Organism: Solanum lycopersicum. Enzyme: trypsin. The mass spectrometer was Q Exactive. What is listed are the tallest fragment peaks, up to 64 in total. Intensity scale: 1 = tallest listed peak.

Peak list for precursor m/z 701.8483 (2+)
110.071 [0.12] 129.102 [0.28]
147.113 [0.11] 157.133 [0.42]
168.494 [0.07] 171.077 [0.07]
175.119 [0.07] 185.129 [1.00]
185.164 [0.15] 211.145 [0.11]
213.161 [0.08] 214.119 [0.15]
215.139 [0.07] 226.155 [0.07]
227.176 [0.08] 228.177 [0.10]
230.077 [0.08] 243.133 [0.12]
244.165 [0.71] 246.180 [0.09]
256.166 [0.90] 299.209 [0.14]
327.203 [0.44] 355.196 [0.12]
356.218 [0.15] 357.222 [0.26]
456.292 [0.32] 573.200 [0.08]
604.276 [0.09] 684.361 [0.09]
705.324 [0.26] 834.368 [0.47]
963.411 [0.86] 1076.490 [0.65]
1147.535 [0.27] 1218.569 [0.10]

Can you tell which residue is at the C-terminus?
It is lysine (K).

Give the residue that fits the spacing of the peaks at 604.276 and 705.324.
Here the gap is 101.048, a match for threonine (T) with its residue mass of 101.048.

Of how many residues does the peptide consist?
Its length is 13 residues.

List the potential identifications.
LAAAIEETC(cam)AEPK
Posterior probability: 0.99

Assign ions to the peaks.
185.129  b2
256.166  b3
963.411  y8
244.165  y2
1076.490  y9
834.368  y7
327.203  b4
157.133  a2
129.102  y1-H2O
1147.535  y10
705.324  y6
214.119  internal AAA
299.209  a4
355.196  y3-H2O
243.133  internal IE
147.113  y1
1218.569  y11
604.276  y5
226.155  y2-H2O
215.139  internal IE-CO

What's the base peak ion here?
mz=185.129; ion=b2; description=the first 2 residues (LA), charge 1+

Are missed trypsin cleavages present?
The peptide contains none.